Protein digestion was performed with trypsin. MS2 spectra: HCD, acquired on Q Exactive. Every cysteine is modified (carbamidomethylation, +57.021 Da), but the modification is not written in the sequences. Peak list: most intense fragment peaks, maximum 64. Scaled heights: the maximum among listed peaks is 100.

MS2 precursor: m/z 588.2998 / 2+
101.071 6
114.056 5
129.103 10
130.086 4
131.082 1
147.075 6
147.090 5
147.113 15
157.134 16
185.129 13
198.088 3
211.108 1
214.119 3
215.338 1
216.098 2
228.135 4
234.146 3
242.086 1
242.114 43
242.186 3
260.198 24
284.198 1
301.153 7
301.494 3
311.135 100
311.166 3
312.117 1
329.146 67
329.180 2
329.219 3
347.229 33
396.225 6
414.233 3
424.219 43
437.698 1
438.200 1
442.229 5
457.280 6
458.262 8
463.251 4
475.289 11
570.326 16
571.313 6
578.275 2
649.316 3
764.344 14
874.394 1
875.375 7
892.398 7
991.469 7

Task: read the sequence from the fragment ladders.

The neutral mass is 1174.585 Da for the 2+ precursor at m/z 588.2998.

In the y series, reading runs from the C-terminus and begins at water plus a proton (19.018):
y1 147.113: +128.095 = K
y2 234.146: +87.033 = S
y4 463.251: +229.105 = a gap that could be Q + T
y5 578.275: +115.024 = D
y6 649.316: +71.041 = A
y7 764.344: +115.028 = D
y8 892.398: +128.054 = Q
y9 991.469: +99.071 = V
Going from the last y ion to the whole peptide (MH+): 184.12 = a gap that could be A + L/I

b series (read from the N-terminus; start 1.007, a proton):
b2 185.129: +184.122 = a gap that could be A + L/I
b3 284.198: +99.069 = V

Together the steps give <184.122>VQDAD<229.105>SK, with each open stretch written as its mass.

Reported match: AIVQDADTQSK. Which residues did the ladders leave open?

AI accounts for the 184.122 gap (calc. 184.121).
TQ accounts for the 229.105 gap (calc. 229.106).
Total: 1174.583 Da calculated, 1174.585 Da from the precursor.

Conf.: 99%
Assigned peaks:
mz,ion
101.071,Q immonium
129.103,y1-H2O
130.086,y1-NH3
147.113,y1
157.134,a2
185.129,b2
234.146,y2
284.198,b3
437.698,y8-H2O++
463.251,y4
578.275,y5
649.316,y6
764.344,y7
874.394,y8-H2O
875.375,y8-NH3
892.398,y8
991.469,y9